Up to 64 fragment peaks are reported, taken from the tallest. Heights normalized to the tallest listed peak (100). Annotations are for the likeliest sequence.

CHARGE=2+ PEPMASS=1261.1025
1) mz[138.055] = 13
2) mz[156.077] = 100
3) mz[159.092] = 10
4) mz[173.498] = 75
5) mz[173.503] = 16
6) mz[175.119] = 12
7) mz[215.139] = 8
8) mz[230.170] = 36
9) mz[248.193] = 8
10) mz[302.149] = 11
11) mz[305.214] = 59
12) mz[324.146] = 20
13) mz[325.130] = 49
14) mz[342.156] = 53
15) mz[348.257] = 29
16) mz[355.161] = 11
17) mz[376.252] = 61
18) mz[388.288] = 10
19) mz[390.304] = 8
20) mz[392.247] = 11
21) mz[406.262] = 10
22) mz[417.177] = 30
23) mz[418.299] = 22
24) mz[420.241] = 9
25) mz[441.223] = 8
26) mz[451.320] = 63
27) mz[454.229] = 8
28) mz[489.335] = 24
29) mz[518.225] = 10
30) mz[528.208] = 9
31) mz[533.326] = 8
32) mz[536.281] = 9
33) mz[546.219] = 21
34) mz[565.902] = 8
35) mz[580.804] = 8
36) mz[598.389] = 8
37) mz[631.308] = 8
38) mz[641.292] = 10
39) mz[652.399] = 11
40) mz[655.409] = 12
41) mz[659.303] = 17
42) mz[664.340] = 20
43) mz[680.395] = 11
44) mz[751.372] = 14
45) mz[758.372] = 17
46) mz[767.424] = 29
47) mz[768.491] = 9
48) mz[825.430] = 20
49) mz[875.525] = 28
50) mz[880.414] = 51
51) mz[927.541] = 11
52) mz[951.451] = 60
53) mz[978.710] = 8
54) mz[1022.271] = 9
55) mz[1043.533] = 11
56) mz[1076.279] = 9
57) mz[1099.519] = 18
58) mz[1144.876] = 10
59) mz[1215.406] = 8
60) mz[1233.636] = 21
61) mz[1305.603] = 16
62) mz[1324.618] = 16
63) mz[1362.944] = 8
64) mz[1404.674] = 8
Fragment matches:
y1+	156.077
y2+	342.156
y3+	441.223
y9+	1099.519
b1+	376.252
b2+	536.281
b3+	664.340
b4+	751.372
b5+	880.414
b6+	951.451
y2-H2O+	324.146
b10-H2O+	1305.603
b11-H2O+	1404.674
a1+	348.257
int PGF	302.149
int PGFD	417.177
int PGFDE	546.219
int PGFDEL	659.303
immonium W	159.092
tag ion	305.214
First choice: (tmtpro)-AC(cam)QSEAPSTSVPGFDELVWH
Certainty: confident
Mods: a TMTpro tag on the N-terminus and carbamidomethylation on C2
Theoretical neutral mass: 2520.1916 Da
Precursor mass error: -0.4 ppm
Share of listed intensity explained: 46%
Order not fixed by the main ion series: P7-V11, P12-L17

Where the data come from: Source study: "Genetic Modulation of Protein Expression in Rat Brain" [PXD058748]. Material from Rattus norvegicus was analysed. Experimental condition: material: whole brain. Digest: trypsin. For these measurements the instrument was Orbitrap Fusion and fragmentation was done by HCD.